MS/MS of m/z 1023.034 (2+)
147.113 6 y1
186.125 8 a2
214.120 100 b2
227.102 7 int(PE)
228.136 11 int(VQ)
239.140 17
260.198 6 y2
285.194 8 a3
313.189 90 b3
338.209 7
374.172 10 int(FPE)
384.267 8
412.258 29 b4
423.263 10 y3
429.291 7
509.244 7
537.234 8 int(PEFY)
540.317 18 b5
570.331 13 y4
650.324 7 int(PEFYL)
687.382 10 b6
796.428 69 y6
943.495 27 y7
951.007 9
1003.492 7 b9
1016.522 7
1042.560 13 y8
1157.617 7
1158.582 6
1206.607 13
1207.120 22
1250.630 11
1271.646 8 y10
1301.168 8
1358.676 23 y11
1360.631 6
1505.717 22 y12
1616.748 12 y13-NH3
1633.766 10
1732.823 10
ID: [Carbamidomethyl]-VGVVQFSNDVFPEFYLK
Confidence: moderate, 75%
Runners-up: another sequence or form, very low, 25%

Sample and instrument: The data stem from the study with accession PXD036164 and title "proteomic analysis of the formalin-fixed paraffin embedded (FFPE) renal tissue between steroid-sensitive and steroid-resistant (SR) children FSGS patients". Source organism: Homo sapiens. The sample: material: kidney biopsy, formalin-fixed paraffin-embedded; clinical group: focal segmental glomerulosclerosis (children). Peptides were produced with trypsin as the protease. Recorded with HCD fragmentation (instrument: Q Exactive HF).